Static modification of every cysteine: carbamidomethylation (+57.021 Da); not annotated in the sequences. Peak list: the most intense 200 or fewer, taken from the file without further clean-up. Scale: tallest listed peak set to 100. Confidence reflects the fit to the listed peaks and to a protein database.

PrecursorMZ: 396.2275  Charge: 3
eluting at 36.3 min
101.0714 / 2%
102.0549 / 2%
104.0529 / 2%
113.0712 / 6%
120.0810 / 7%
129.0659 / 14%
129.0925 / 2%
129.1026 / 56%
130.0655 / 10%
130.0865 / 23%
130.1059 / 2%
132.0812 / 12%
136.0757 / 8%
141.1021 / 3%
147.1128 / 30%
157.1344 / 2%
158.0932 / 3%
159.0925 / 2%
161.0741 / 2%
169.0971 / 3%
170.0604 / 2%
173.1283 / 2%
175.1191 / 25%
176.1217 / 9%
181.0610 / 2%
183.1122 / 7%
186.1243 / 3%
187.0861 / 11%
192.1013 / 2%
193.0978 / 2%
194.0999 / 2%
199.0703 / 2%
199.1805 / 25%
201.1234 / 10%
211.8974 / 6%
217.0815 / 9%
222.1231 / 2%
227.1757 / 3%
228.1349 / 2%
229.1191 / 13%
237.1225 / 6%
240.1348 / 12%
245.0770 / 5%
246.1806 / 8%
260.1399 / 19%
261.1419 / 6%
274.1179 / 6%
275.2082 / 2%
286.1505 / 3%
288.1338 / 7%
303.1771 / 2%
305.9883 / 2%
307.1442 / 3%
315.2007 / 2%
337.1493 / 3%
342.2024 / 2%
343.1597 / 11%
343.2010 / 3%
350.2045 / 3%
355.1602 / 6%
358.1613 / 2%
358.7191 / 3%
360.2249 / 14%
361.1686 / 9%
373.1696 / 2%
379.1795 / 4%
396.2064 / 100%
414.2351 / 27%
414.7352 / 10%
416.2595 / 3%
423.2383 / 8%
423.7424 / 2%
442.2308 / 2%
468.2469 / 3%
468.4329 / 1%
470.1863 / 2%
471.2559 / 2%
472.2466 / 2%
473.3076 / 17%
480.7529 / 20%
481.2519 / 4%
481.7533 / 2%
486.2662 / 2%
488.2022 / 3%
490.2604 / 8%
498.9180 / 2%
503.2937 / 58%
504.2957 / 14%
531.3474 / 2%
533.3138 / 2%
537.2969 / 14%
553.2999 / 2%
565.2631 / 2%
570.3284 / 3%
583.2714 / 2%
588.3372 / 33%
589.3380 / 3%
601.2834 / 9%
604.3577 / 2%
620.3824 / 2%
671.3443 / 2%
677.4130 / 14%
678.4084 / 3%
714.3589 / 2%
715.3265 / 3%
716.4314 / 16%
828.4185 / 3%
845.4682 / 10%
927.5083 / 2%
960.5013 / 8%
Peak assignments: 147.1128 -> y1 +K, 246.1806 -> y2 +V, 360.2249 -> y3 +N, 473.3076 -> y4 +I, 588.3372 -> y5 +D, 716.4314 -> y6 +K, 358.7191 -> y6^2+, 845.4682 -> y7 +E, 423.2383 -> y7^2+, 960.5013 -> y8 +D, 480.7529 -> y8^2+, 537.2969 -> y9^2+ +L, 227.1757 -> b2 +IL, 342.2024 -> b3 +D, 714.3589 -> b6 +EKD, 414.2351 -> b7^2+ +I, 471.2559 -> b8^2+ +N, 129.1026 -> y1-H2O, 130.0865 -> y1-NH3, 343.2010 -> y3-NH3, 570.3284 -> y5-H2O, 350.2045 -> y6-NH3^2+, 472.2466 -> y8-NH3^2+, 199.1805 -> a2, 343.1597 -> internal-DIN, 355.1602 -> internal-DEK-H2O, 358.1613 -> internal-LDE, 373.1696 -> internal-DEK, 442.2308 -> internal-DINV, 488.2022 -> internal-DEKD, 102.0549 -> imm(E), 130.1059 -> y1-H2O iso1, 414.7352 -> b7^2+ iso1, 423.7424 -> y7^2+ iso1, 481.2519 -> y8^2+ iso1, 481.7533 -> y8^2+ iso2, 589.3380 -> y5 iso1
Assignment: ILDEKDINVK
Match confidence: 0.99
Chemical formula: C52H91N13O18; Precursor mass error: +0.1 ppm; Explained intensity: 42%; Cleavages seen: 9 of 9; From protein: Glycerophosphotransferase (CD630_27750, Q183L4); Protein positions: 246-255

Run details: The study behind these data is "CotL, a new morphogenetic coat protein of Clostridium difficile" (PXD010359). The sample originates from Clostridioides difficile 630. Experimental condition: strain: 630; material: spores; extract: total spore proteins, urea 8 M. Proteins were proteolysed with trypsin. Acquisition details: instrument Q Exactive HF, fragmentation HCD.